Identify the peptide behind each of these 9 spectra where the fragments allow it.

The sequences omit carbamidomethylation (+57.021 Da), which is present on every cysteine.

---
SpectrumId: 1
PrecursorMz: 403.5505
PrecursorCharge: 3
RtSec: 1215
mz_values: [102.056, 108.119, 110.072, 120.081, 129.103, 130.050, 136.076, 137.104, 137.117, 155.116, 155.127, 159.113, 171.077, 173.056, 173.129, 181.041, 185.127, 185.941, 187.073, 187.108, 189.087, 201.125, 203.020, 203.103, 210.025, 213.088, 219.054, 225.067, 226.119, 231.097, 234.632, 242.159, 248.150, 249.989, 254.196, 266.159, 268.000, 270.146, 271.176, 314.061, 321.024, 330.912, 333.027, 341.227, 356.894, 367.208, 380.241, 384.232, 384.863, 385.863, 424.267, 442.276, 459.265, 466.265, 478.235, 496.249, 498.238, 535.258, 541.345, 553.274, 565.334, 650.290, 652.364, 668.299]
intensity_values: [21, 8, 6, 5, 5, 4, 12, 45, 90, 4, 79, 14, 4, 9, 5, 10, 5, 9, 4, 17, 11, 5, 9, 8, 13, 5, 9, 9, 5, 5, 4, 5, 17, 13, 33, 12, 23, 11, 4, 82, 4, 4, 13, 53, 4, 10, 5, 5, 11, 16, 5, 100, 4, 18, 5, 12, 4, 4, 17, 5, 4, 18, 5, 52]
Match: K[Label:13C(6)15N(2)]ETEGDVTSVK[Label:13C(6)15N(2)]
Confidence in the match: 0.99
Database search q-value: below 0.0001
Ion assignments:
ion	m/z
y4	442.276
y1-18	137.117
y1	155.127
y3	341.227
b6	668.299
y2	254.196
immonium E	102.056
b6-18	650.290
y5	541.345
internal-SV	187.108
b2-18	248.150
internal-SV-28	159.113
b2	266.159
b4	496.249
internal-TS	189.087
b3	367.208
internal-GD	173.056
internal-ET-28	203.103
internal-ET	231.097
internal-VT-28	173.129
internal-VT	201.125
b5	553.274
internal-ET-18	213.088
y4-18	424.267
internal-TS-18	171.077
b5-18	535.258
y5^2+	271.176
internal-EG	187.073

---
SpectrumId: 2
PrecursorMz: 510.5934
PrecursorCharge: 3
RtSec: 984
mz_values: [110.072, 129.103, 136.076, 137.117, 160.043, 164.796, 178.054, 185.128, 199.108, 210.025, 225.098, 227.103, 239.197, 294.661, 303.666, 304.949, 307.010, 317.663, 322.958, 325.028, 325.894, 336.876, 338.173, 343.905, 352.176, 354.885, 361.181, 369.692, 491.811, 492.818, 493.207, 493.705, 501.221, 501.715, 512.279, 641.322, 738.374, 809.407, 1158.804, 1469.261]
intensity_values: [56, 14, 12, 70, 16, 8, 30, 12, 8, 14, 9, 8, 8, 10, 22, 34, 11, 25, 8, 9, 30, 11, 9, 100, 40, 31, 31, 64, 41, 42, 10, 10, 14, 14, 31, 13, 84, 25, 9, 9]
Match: K[Label:13C(6)15N(2)]ICSHSAPEQQAR[Label:13C(6)15N(4)]
Confidence in the match: 0.99
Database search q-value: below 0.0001
Ion assignments:
ion	m/z
y6	738.374
y6^2+	369.692
immonium H	110.072
b6-18^2+	352.176
y4	512.279
b6^2+	361.181
b5^2+	317.663
y7	809.407
y5	641.322
y1	185.128

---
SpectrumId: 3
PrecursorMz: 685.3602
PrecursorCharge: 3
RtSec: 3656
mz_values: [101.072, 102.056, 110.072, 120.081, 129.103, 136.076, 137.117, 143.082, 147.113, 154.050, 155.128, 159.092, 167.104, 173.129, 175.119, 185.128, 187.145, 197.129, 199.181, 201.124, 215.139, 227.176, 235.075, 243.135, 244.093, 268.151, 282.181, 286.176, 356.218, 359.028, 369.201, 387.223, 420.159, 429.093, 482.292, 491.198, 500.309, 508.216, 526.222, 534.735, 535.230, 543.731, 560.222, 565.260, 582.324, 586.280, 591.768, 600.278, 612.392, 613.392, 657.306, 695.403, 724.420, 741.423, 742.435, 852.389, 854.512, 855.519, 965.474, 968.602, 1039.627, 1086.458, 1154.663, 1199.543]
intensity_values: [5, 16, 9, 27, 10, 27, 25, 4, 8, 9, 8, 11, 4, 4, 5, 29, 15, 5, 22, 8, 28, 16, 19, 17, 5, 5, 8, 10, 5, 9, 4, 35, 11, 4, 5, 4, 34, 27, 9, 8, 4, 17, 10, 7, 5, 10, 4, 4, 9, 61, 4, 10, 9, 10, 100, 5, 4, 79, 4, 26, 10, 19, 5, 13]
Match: SM[Oxidation]K[Label:13C(6)15N(2)]GAGTNEDALIEILTTR[Label:13C(6)15N(4)]
Confidence in the match: 0.99
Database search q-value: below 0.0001
Ion assignments:
ion	m/z
y6	742.435
y7	855.519
y5	613.392
y3	387.223
y4	500.309
y1	185.128
internal-LT	215.139
b10^2+	508.216
y8	968.602
internal-LI-28	199.181
b11	1086.458
b2	235.075
internal-IE	243.135
b11^2+	543.731
immonium E	102.056
internal-LI	227.176
internal-LT-28	187.145
b12	1199.543
y9	1039.627
y2	286.176
y6-18	724.420
b11-18^2+	534.735
internal-LT-18	197.129
y10	1154.663
internal-LIE	356.218
internal-NE	244.093
y4-18	482.292
b7	657.306
b12-17^2+	591.768
b11-17^2+	535.230
b12^2+	600.278

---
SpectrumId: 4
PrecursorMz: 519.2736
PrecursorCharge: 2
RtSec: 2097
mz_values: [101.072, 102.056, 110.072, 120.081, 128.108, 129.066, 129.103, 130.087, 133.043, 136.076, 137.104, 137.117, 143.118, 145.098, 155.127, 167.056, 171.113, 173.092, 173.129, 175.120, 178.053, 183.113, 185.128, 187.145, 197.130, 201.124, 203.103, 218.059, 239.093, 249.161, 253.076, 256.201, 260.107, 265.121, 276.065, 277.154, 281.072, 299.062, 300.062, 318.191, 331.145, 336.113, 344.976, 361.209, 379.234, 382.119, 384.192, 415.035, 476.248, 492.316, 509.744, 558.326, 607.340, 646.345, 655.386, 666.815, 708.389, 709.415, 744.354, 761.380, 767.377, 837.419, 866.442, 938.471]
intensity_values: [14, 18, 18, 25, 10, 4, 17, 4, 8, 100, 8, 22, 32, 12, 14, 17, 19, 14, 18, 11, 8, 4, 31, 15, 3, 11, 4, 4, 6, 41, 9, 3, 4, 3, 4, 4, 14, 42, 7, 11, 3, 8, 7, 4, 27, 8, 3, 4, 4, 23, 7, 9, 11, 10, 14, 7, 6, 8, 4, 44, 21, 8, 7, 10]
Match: VTEGSFVYK[Label:13C(6)15N(2)]
Confidence in the match: 0.65
Ion assignments:
ion	m/z
immonium Y	136.076
immonium F	120.081
y1-18	137.117
a2	173.129
immonium E	102.056
y1	155.127
y2	318.191
b2	201.124
y8	938.471
y7	837.419
y6	708.389
b2-18	183.113

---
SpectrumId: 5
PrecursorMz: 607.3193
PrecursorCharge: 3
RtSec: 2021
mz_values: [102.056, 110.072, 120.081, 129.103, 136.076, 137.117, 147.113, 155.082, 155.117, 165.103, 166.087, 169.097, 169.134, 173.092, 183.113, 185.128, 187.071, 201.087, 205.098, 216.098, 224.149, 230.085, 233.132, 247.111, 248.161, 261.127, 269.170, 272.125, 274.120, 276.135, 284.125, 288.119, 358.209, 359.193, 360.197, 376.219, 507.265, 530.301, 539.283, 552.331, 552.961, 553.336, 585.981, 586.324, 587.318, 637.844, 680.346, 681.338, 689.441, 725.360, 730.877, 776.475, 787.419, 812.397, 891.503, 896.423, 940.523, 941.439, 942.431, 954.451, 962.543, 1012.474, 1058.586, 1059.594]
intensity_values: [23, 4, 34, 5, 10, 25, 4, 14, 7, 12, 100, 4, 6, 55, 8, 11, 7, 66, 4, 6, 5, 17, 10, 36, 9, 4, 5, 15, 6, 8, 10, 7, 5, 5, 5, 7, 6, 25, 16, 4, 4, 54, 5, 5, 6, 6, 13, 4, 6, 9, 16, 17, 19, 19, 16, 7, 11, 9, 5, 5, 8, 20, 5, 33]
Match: VM[Oxidation]LGETNPADSK[Label:13C(6)15N(2)]PGTIR[Label:13C(6)15N(4)]
Confidence in the match: 0.99
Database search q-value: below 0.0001
Ion assignments:
ion	m/z
y5	553.336
b2	247.111
y10	1059.594
y10^2+	530.301
immonium E	102.056
y15^2+	787.419
y7	776.475
y14^2+	730.877
y8	891.503
y1	185.128
internal-PAD	284.125
b2-64	183.113
y9	962.543
internal-GET	288.119
y11^2+	587.318
y6	689.441
internal-PADSK[Label:13C(6)15N(2)]	507.265
y12^2+	637.844
b3	360.197
precursor-64^3+	585.981

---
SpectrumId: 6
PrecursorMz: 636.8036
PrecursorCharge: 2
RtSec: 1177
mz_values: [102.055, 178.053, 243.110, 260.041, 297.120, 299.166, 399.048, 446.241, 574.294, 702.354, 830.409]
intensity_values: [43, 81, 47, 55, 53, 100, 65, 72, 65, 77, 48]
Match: EANQQQQFNR[Label:13C(6)15N(4)]
Confidence in the match: 0.99
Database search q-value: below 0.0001
Ion assignments:
ion	m/z
y2	299.166
y5	702.354
y3	446.241
y4	574.294
b3-18	297.120
y6	830.409
internal-NQ	243.110
a1	102.055

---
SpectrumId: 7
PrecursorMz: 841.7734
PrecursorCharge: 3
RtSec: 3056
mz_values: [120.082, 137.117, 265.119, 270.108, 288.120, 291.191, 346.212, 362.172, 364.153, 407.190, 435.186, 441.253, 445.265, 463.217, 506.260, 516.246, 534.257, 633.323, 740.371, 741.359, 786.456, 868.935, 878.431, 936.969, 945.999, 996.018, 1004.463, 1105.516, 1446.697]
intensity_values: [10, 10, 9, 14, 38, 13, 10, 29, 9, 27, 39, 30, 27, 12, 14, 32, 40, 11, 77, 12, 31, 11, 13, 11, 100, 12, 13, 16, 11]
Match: ATDFVVPGPGK[Label:13C(6)15N(2)]VEITYTPSDGTQK[Label:13C(6)15N(2)]
Confidence in the match: 0.90
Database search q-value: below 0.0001
Ion assignments:
ion	m/z
y18^2+	945.999
y7	740.371
b5	534.257
b4	435.186
b3	288.120
b5-18	516.246
y4	441.253
y7-17^2+	362.172
internal-PGPGK[Label:13C(6)15N(2)]	445.265
a4	407.190
y10	1105.516
b3-18	270.108
a5	506.260
internal-PGK[Label:13C(6)15N(2)]	291.191
y9	1004.463
internal-TDFV	463.217
y13	1446.697
y18-18^2+	936.969
b6	633.323
immonium F	120.082
internal-FVV	346.212
y1-18	137.117
internal-TY	265.119

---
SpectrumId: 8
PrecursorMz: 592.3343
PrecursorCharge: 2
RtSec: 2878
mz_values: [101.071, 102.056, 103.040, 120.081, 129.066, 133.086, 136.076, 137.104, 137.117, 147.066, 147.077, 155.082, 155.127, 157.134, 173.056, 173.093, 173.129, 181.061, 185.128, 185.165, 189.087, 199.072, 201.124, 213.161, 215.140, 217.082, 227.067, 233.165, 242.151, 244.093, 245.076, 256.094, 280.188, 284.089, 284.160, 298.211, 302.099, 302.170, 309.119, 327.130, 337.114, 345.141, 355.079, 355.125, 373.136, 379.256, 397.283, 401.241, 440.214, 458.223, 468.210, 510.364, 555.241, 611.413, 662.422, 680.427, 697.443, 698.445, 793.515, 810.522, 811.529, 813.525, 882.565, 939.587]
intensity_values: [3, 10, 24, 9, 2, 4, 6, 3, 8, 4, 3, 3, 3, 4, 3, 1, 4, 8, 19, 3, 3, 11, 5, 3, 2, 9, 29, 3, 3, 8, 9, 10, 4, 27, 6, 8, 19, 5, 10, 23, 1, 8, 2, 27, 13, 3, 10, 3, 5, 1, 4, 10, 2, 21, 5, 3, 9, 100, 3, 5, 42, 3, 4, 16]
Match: EDGAISTIVLR[Label:13C(6)15N(4)]
Confidence in the match: 0.99
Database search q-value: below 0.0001
Ion assignments:
ion	m/z
y6	698.445
y7	811.529
b2-18	227.067
b4-18	355.125
b3-18	284.089
y5	611.413
b3	302.099
y1	185.128
y9	939.587
b4	373.136
y3	397.283
a1	102.056
y4	510.364
b2	245.076
a2	217.082
y2	298.211
a4	345.141
internal-DGA	244.093
internal-IST-18	284.160
internal-IS	201.124
internal-IST	302.170
y8	882.565
internal-IS-28	173.129
b5-18	468.210
internal-IV	213.161
internal-DG	173.056
internal-STIV	401.241
internal-IV-28	185.165
internal-ST	189.087
internal-GAI	242.151
y7-18	793.515
internal-GA-28	101.071
internal-TI	215.140
internal-GA	129.066
b6-18	555.241

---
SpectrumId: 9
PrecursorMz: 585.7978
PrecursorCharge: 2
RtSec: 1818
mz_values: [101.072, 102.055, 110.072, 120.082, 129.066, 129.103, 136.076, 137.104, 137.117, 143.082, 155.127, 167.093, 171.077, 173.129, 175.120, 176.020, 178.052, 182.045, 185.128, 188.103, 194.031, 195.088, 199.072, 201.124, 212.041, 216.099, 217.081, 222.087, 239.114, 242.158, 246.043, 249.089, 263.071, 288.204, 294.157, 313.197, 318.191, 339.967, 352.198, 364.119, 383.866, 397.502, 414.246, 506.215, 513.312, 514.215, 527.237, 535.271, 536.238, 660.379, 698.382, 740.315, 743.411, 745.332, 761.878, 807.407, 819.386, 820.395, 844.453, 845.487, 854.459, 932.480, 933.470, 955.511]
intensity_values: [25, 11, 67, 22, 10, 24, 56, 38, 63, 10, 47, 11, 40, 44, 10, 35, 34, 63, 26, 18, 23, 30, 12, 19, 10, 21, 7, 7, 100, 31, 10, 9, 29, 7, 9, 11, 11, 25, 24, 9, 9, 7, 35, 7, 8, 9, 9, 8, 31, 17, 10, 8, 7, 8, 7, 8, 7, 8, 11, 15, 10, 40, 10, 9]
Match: THLASDDLYK[Label:13C(6)15N(2)]
Confidence in the match: 0.99
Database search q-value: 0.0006
Ion assignments:
ion	m/z
b2	239.114
immonium H	110.072
y1-18	137.117
immonium Y	136.076
y1	155.127
y8	932.480
y3-17	414.246
b3	352.198
y2	318.191
y9^2+	535.271
b7	740.315
y7	819.386

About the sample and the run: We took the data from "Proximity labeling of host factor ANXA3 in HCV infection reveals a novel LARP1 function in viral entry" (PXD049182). SILAC-labeled Huh7.5 cells, biotin labeling, streptavidin pull-down of mixed light/heavy lysates, SDS-PAGE and in-gel trypsin digestion; nanoAcquity C18 60 min gradient, Q Exactive DDA top15 HCD. Conditions of this sample: organism: Homo sapiens; hepatitis C virus; strain: Huh7.5; material: cell lysate streptavidin pull-down; extract: biotinylated proteins, streptavidin enrichment, in-gel trypsin digest. Protease used: trypsin. The fragmentation method was HCD, and the measurements were made on Q Exactive.